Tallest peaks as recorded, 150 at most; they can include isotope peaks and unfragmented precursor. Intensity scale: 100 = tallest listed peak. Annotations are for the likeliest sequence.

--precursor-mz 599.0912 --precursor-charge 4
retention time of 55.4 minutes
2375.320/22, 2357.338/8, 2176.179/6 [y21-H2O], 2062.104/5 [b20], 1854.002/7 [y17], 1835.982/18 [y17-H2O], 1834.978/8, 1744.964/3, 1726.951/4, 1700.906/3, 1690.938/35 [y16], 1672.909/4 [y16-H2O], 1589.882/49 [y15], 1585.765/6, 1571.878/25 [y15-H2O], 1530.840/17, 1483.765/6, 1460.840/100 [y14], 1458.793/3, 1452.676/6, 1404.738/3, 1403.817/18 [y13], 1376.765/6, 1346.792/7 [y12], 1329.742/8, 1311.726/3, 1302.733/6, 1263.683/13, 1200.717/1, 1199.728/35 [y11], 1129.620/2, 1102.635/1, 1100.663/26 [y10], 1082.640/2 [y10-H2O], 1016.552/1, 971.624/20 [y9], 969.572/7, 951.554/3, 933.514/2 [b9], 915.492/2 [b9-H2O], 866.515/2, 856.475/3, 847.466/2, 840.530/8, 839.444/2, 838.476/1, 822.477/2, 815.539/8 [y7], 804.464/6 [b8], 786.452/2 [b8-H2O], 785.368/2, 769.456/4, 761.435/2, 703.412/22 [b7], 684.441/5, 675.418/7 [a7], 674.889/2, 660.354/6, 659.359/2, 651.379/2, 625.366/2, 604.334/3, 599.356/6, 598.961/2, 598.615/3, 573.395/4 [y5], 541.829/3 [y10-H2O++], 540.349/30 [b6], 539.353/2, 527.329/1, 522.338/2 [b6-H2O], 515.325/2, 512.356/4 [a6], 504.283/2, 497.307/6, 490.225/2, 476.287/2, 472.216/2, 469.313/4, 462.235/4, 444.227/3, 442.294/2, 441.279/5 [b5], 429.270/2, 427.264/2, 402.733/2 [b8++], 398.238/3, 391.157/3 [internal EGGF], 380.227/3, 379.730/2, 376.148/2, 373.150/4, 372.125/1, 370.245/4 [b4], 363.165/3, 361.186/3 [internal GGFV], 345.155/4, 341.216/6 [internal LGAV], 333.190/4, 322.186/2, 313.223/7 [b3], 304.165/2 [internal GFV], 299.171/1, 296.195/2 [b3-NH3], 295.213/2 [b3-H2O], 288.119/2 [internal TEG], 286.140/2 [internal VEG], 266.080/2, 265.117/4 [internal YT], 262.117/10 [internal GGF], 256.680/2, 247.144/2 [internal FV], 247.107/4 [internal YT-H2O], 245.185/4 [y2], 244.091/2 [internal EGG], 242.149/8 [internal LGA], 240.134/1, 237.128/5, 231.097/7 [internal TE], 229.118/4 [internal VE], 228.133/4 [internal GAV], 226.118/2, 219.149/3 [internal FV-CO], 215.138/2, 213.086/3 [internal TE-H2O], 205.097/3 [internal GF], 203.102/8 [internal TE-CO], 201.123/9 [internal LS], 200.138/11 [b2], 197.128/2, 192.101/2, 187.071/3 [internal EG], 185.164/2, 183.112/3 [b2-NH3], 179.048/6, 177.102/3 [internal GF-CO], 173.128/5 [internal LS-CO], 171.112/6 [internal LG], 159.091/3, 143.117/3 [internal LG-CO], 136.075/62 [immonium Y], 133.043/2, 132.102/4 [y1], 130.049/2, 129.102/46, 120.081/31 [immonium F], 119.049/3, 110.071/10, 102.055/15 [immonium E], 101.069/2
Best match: AKLGAVYTEGGFVEGVNKKLSLL
Reliability: 99%
Not ruled out: -
Error: -0.4 ppm
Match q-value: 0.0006
Source protein: Bile salt-activated lipase (Cel, Q64285)
Species: Mus musculus
Neutral mass: 2392.336 Da
Order not fixed by the main ion series: A1-K2, G15-V16, N17-K18, K19-L20

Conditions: Organism(s): Mus musculus. Sample details: extract: 80% acetonitrile supernatant, HLB solid phase extraction, reduced and alkylated peptides. Protease treatment was omitted before the peptides were measured. Instrument of acquisition: Q Exactive.